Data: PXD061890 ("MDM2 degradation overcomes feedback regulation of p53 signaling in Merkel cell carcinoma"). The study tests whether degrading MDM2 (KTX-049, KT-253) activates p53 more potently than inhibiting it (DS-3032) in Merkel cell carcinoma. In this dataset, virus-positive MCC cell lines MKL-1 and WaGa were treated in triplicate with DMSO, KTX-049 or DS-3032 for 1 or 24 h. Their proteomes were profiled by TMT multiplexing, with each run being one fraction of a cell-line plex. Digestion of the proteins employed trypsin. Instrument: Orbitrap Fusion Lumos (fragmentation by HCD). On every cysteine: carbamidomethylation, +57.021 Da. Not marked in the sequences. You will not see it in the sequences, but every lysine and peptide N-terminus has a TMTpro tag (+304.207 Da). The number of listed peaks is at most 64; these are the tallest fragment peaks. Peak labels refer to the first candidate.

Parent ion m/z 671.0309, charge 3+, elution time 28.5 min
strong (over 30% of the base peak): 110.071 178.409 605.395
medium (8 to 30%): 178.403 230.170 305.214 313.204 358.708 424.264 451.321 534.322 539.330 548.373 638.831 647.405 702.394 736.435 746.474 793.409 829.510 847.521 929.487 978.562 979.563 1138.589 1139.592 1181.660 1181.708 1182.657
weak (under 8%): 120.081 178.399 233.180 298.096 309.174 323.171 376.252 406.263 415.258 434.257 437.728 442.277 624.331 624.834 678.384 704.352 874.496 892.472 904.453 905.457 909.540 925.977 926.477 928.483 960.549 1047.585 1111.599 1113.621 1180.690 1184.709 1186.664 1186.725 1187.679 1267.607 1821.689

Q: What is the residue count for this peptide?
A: The peptide is 12 residues long.

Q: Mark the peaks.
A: 451.321: y1, 548.373: y2, 605.395: y3, 736.435: y4, 406.263: b1, 534.322: b2, 647.405: b3, 746.474: b4, 847.521: b5, 978.562: b6, 1138.589: b7, 829.510: b5-18, 960.549: b6-18, 110.071: immonium H, 305.214: whole tag, 979.563: b6 isotope

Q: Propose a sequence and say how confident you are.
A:
* TQLVTMCHMGPK	0.99